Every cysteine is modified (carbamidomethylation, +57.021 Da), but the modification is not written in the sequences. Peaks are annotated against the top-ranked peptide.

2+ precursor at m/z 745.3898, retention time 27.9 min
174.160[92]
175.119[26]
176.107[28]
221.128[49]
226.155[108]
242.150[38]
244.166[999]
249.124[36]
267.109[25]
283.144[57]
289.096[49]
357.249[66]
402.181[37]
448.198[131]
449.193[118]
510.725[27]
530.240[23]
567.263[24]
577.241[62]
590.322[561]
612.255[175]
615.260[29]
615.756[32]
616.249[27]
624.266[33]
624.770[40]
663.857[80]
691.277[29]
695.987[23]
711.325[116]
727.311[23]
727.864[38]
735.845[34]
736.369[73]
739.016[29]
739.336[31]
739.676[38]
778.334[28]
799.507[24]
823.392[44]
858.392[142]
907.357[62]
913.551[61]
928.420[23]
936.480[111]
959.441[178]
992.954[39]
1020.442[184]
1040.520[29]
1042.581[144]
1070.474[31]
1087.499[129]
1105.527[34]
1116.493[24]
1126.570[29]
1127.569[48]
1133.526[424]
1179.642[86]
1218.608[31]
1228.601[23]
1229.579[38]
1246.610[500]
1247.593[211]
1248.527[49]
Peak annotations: 244.17 [y2 +PK]; 357.25 [y3 +I]; 1042.58 [y9]; 1179.64 [y10 +H]; 590.32 [y10^2+]; 663.86 [y11^2+ +F]; 448.20 [b3 +YFH]; 577.24 [b4 +E]; 691.28 [b5 +N]; 907.36 [b7 +SE]; 1020.44 [b8 +L]; 510.73 [b8^2+]; 1133.53 [b9 +L]; 567.26 [b9^2+]; 1246.61 [b10 +I]; 226.16 [y2-H2O]; 1116.49 [b9-NH3]; 1228.60 [b10-H2O]; 1229.58 [b10-NH3]; 283.14 [a2]; 1105.53 [a9]; 1218.61 [a10]; 267.11 [internal HE]
Shortlist:
1) YFHENSELLIPK - confident
Mods: none
Calculated mass: 1488.7613 Da
Mass error: +2.5 ppm
Explained intensity: 61%
Bond coverage: 9 of 11
Taxon: Mus musculus
Stretches of unproven order: S6-E7, P11-K12

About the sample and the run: Taxon: Mus musculus. Sample details: strain: C57BL/6N; extract: nuclear lysate immunoprecipitation. The protease used was trypsin. Fragmentation: HCD; instrument: Orbitrap Exploris 480.